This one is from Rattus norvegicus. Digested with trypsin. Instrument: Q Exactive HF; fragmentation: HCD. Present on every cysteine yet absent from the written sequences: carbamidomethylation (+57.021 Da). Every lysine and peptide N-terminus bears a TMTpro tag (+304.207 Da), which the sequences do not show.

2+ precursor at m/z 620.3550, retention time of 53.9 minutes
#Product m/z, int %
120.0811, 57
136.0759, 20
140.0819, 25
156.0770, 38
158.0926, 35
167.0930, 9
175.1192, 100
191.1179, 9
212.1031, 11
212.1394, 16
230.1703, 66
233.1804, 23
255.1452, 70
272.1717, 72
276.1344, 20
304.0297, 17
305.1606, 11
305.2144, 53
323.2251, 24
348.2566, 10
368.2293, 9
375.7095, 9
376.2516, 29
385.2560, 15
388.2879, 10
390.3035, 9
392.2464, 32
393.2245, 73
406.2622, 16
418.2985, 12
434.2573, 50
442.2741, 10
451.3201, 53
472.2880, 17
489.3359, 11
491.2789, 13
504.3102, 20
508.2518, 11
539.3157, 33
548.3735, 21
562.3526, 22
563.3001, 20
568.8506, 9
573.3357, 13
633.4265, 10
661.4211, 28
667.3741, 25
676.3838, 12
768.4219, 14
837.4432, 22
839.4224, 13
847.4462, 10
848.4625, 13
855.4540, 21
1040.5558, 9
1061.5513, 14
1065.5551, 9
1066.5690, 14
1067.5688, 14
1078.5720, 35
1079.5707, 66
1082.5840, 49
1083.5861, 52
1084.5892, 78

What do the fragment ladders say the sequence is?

The uncharged mass of the precursor at m/z 620.3550 (2+) is 1238.695 Da.

y series (read from the C-terminus; start 19.018, water plus a proton):
y1 175.1192: +156.1014 = R
y2 272.1717: +97.0525 = P
y3 385.2560: +113.0843 = L/I
y4 472.2880: +87.0320 = S
y5 573.3357: +101.0477 = T
y7 848.4625: +275.1268 = a gap, perhaps F + Q
Gap from the last y ion to MH+: 391.24 = S with the terminal +304.21

Starting from a proton (1.007), the b series reads from the N-terminus:
b1 392.2464: +391.2391 = S with the terminal +304.21
b2 539.3157: +147.0693 = F
b3 667.3741: +128.0584 = Q
b4 768.4219: +101.0478 = T
b5 855.4540: +87.0321 = S
Subtracting water and the last b ion from MH+: 366.24 = residues not identified by this step

Match: SFQTSLPR, calculated mass 1238.694 Da. Telling L from I takes more than these masses.

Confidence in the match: near certain, 99%
Fragment assignments: {"120.0811": "F immonium", "158.0926": "y1-NH3", "175.1192": "y1", "255.1452": "y2-NH3", "272.1717": "y2", "305.2144": "intact tag", "368.2293": "y3-NH3", "385.2560": "y3", "392.2464": "b1", "472.2880": "y4", "539.3157": "b2", "573.3357": "y5", "667.3741": "b3", "768.4219": "b4", "837.4432": "b5-H2O", "848.4625": "y7", "855.4540": "b5"}